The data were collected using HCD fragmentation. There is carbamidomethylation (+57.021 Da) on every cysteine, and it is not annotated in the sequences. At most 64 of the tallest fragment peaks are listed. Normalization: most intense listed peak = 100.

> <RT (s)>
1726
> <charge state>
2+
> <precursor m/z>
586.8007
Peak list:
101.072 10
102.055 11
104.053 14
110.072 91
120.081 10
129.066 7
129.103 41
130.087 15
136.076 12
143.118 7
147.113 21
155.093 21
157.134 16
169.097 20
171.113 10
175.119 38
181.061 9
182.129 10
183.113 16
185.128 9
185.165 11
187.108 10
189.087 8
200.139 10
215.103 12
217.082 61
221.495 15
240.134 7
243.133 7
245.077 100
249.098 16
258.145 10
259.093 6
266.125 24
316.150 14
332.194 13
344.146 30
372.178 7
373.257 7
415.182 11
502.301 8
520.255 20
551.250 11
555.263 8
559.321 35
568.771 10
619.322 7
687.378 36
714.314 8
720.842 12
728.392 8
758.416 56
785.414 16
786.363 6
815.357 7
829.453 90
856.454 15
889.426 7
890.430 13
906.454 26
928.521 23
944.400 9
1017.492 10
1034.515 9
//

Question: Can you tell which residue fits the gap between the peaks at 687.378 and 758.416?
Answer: It works out to 71.038, which fits alanine (A) (residue mass 71.037).

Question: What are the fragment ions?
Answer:
- 175.12: y1+ +R
- 373.26: y3+ +VV
- 502.30: y4+ +E
- 559.32: y5+ +G
- 687.38: y6+ +Q
- 758.42: y7+ +A
- 829.45: y8+ +A
- 928.52: y9+ +V
- 245.08: b2+ +DE
- 344.15: b3+ +V
- 415.18: b4+ +A
- 217.08: a2+
- 316.15: a3+
- 143.12: int(VA-CO)
- 171.11: int(VA)
- 101.07: imm(Q)
- 102.06: imm(E)

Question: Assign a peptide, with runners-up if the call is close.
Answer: DEVAAQGEVVR
Conf.: 99%

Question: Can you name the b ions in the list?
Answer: b2, b3 and b4.

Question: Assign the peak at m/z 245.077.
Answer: The ion at m/z 245.077 is b2+, corresponding to the first 2 residues (DE), charge 1+.